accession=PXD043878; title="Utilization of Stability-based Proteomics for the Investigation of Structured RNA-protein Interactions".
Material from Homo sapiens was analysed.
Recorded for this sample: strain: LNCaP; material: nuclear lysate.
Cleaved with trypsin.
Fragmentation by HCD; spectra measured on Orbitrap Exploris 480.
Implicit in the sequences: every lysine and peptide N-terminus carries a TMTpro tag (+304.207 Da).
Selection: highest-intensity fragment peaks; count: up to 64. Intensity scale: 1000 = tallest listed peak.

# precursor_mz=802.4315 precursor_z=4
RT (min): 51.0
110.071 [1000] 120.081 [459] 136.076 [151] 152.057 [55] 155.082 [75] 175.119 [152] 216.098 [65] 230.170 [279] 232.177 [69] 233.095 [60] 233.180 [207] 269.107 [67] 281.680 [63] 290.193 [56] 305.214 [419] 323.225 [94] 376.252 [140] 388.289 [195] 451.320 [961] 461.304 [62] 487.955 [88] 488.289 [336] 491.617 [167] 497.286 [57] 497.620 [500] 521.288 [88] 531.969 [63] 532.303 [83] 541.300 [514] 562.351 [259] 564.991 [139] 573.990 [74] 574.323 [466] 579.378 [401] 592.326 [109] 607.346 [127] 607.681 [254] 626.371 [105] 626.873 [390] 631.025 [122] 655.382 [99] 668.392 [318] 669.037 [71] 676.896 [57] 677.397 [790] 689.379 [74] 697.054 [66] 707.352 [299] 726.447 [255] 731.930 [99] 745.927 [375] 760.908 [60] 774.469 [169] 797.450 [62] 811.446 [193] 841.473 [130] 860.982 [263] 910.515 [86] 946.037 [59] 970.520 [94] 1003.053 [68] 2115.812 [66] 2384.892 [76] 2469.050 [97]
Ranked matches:
1) ASEDLKTHMVVANTMEDFQK	0.99
Modified residues: only the fixed ones
Theoretical neutral mass: 3205.6933 Da
Mass error: +1.1 ppm
Bonds covered: 16 of 19
From protein: Bifunctional glutamate/proline--tRNA ligase (EPRS1, P07814)
Protein positions: 1416-1435
Residues the ladder does not order: S2-E3, L5-K6, T14-M15
Fragment ions:
ion	m/z
y1	451.32
y2	579.38
y2^2	290.19
y3	726.45
y4	841.47
y5	970.52
b1	376.25
b3	592.33
b4	707.35
b6^2	626.87
b7^2	677.40
b8^2	745.93
b8^3	497.62
b9^2	811.45
b9^3	541.30
b10^2	860.98
b10^3	574.32
b11^2	910.52
b11^3	607.35
b12^2	946.04
b12^3	631.03
b13^2	1003.05
b13^3	669.04
y2-17	562.35
y2-17^2	281.68
b7-18^2	668.39
internal-NT	216.10
internal-TM	233.10
internal-HM	269.11
imm H	110.07
imm F	120.08
intact tag	305.21
b11^3 13C	607.68